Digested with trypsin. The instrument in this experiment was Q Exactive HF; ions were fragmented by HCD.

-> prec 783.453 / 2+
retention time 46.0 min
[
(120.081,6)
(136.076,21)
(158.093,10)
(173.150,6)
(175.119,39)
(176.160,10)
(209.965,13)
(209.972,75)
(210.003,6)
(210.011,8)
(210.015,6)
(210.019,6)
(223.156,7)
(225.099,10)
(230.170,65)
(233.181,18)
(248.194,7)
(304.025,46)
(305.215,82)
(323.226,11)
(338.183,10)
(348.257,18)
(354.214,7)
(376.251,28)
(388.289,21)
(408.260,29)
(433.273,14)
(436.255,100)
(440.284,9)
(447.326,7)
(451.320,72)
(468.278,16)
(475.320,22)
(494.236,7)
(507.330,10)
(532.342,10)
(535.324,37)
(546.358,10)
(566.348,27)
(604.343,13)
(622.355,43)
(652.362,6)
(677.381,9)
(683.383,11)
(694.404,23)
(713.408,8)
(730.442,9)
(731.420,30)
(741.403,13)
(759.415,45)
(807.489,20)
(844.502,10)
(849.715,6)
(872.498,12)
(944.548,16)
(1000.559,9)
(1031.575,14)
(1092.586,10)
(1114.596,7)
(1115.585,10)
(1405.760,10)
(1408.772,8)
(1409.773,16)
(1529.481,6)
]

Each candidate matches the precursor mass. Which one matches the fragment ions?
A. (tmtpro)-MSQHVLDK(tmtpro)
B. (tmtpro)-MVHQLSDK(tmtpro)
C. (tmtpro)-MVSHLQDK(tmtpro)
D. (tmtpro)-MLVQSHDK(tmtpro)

Pick C, (tmtpro)-MVSHLQDK(tmtpro).

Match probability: 99%
Annotated peaks: y1 at 451.320; y2 at 566.348; y3 at 694.404; y4 at 807.489; y5 at 944.548; y6 at 1031.575; b1 at 436.255; b2 at 535.324; b3 at 622.355; b4 at 759.415; b5 at 872.498; b6 at 1000.559; b7 at 1115.585; y3-NH3 at 677.381; b3-H2O at 604.343; b4-H2O at 741.403; a1 at 408.260; a2 at 507.330; a4 at 731.420; a5 at 844.502; internal SHL at 338.183; internal HLQD at 494.236; tag ion at 305.215